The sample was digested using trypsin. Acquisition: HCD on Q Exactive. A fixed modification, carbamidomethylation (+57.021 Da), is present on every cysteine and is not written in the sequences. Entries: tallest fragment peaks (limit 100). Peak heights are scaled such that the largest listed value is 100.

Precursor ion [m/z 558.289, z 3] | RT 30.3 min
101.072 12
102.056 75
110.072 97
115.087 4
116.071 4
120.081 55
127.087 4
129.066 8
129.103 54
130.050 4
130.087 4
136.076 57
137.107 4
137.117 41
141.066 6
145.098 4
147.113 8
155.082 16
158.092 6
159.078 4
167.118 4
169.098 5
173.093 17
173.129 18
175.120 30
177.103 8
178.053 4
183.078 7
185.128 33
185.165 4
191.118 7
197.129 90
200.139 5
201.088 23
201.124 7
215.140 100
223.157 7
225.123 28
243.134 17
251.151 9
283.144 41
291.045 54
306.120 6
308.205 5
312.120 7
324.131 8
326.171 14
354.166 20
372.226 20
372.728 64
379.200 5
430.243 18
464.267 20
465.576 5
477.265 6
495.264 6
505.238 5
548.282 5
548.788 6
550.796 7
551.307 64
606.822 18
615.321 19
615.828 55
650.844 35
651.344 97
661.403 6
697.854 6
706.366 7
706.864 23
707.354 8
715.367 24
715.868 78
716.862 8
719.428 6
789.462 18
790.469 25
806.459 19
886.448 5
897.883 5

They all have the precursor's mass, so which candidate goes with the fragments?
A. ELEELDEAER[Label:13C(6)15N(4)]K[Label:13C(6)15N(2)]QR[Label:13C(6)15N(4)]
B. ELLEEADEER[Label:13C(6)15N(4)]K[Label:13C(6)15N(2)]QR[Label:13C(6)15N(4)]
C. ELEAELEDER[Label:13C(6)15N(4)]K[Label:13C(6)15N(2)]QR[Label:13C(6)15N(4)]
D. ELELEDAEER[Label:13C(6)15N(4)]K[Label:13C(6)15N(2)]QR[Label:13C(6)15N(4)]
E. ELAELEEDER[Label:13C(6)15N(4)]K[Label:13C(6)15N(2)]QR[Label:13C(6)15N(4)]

(C)
Match counts for b and y ions: 6 for A, 5 for B, 9 for C, 6 for D and 7 for E.

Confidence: 99%
Peak identities:
m/z 101.07: imm. Q
m/z 102.06: a1
m/z 167.12: y1-H2O
m/z 173.09: int EA-CO
m/z 183.08: int EA-H2O
m/z 185.13: y1
m/z 201.09: int EA
m/z 215.14: a2
m/z 225.12: b2-H2O
m/z 243.13: b2
m/z 308.21: y4^2
m/z 354.17: b3-H2O
m/z 372.73: y5^2
m/z 430.24: y6^2
m/z 551.31: y8^2
m/z 606.82: y9-H2O^2
m/z 615.83: y9^2
m/z 651.34: y10^2
m/z 706.86: y11-H2O^2
m/z 707.35: y11-NH3^2
m/z 715.87: y11^2